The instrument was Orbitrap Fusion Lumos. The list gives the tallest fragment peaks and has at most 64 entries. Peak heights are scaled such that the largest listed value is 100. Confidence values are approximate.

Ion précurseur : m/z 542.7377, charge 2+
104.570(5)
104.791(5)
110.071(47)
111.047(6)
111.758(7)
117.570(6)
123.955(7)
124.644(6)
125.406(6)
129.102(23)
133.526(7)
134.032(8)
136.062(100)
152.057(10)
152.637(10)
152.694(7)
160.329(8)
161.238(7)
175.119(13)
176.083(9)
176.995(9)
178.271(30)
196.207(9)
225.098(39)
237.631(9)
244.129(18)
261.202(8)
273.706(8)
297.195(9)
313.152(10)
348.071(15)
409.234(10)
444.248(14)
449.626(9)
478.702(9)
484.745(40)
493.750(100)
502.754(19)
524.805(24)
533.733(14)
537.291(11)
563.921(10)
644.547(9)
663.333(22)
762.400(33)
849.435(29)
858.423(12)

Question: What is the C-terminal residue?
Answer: Residue: arginine (R).

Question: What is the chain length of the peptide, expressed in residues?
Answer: The peptide has 10 residues.

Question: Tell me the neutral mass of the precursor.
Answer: By the relation M = (m/z − 1.00728) × 2, M is 1083.461 Da.

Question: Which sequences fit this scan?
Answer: HSVGS(ph)GAPHR (0.99)

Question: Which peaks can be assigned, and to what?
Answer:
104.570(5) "n/a"
104.791(5) "n/a"
110.071(47) "imm. H"
111.047(6) "n/a"
111.758(7) "n/a"
117.570(6) "n/a"
123.955(7) "n/a"
124.644(6) "n/a"
125.406(6) "n/a"
129.102(23) "n/a"
133.526(7) "n/a"
134.032(8) "n/a"
136.062(100) "n/a"
152.057(10) "n/a"
152.637(10) "n/a"
152.694(7) "n/a"
160.329(8) "n/a"
161.238(7) "n/a"
175.119(13) "y1"
176.083(9) "n/a"
176.995(9) "n/a"
178.271(30) "n/a"
196.207(9) "n/a"
225.098(39) "b2"
237.631(9) "n/a"
244.129(18) "internal SVG"
261.202(8) "n/a"
273.706(8) "n/a"
297.195(9) "n/a"
313.152(10) "n/a"
348.071(15) "n/a"
409.234(10) "y3"
444.248(14) "n/a"
449.626(9) "n/a"
478.702(9) "n/a"
484.745(40) "n/a"
493.750(100) "precursor-H3PO4^2"
502.754(19) "n/a"
524.805(24) "n/a"
533.733(14) "precursor-H2O^2"
537.291(11) "y5"
563.921(10) "n/a"
644.547(9) "n/a"
663.333(22) "y7-H3PO4"
762.400(33) "y8-H3PO4"
849.435(29) "y9-H3PO4"
858.423(12) "n/a"

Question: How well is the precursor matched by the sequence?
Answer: Computed m/z 542.7378, giving -0.2 ppm error.

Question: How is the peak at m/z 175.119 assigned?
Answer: It is y1 at m/z 175.119: the last residue (R), charge 1+.

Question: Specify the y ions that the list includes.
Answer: y1, y3 and y5.